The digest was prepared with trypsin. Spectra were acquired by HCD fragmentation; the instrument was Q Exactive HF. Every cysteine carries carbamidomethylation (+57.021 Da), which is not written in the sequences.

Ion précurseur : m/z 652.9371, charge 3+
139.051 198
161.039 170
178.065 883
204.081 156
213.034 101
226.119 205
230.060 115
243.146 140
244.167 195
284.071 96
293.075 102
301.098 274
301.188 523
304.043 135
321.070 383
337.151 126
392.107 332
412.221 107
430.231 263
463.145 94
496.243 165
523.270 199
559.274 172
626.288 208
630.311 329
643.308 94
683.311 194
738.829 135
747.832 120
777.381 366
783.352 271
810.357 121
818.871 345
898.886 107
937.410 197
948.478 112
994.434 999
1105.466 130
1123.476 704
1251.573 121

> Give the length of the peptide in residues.
Its length is 17 residues.

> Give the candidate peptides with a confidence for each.
1. CCAAENKEGCFAEEGPK	99%

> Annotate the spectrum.
243.146  internal-NK
244.167  y2
293.075  a2
301.188  y3
321.070  b2
392.107  b3
412.221  y4-H2O
430.231  y4
463.145  b4
559.274  y5
626.288  y11++
630.311  y6
683.311  y12++
738.829  y13-H2O++
747.832  y13++
777.381  y7
783.352  y14++
810.357  y15-NH3++
818.871  y15++
898.886  y16++
937.410  y8
994.434  y9
1105.466  y10-H2O
1123.476  y10
1251.573  y11